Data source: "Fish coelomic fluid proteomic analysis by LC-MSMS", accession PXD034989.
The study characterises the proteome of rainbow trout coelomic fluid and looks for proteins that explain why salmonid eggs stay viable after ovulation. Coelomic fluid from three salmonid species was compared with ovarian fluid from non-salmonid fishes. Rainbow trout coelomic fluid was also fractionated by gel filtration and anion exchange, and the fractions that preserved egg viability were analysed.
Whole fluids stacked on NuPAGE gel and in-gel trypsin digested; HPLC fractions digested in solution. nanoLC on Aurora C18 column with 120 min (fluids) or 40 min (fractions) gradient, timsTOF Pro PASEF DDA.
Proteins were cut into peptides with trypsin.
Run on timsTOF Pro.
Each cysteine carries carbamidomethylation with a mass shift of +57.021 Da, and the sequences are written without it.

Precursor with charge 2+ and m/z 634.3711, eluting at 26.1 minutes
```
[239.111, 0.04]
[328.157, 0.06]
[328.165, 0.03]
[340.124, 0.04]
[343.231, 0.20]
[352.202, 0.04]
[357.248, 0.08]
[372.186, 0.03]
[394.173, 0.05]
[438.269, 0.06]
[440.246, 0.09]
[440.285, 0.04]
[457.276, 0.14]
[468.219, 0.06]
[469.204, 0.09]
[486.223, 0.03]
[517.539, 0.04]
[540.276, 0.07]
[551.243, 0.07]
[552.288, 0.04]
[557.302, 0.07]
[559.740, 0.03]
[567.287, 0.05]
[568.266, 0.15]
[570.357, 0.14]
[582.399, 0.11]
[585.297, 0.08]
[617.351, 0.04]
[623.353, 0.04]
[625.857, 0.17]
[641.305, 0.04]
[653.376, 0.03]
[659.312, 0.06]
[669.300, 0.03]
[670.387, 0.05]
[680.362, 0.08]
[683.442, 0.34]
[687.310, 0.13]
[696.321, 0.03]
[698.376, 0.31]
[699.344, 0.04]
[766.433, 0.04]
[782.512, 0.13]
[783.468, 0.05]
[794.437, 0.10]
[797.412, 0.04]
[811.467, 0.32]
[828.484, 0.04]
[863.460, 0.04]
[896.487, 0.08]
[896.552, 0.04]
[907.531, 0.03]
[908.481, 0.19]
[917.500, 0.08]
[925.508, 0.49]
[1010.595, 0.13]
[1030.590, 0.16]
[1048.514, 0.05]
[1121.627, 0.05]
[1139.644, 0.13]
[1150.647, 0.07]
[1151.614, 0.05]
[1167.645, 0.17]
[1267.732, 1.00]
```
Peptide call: KENNVLLNPVK (0.99)
Mods: none; Monoisotopic mass: 1266.7296 Da; Mass error: -1.5 ppm; Share of listed intensity explained: 71%; Order not shown by the fragments: P9-V10
Labelled peaks: y3 343.23, b3 372.19, int(LLNP) 438.27, y4-NH3 440.25, int(NVLL) 440.29, y4 457.28, b4-H2O 468.22, b4-NH3 469.20, b4 486.22, a5 557.30, b5-H2O 567.29, b5-NH3 568.27, y5 570.36, b5 585.30, p-NH3^2 625.86, a6 670.39, b6-H2O 680.36, y6 683.44, b6 698.38, y7 782.51, a7 783.47, b7-NH3 794.44, b7 811.47, y8 896.55, b8-NH3 908.48, b8 925.51, y9 1010.60, b10 1121.63, y10 1139.64, p 1267.73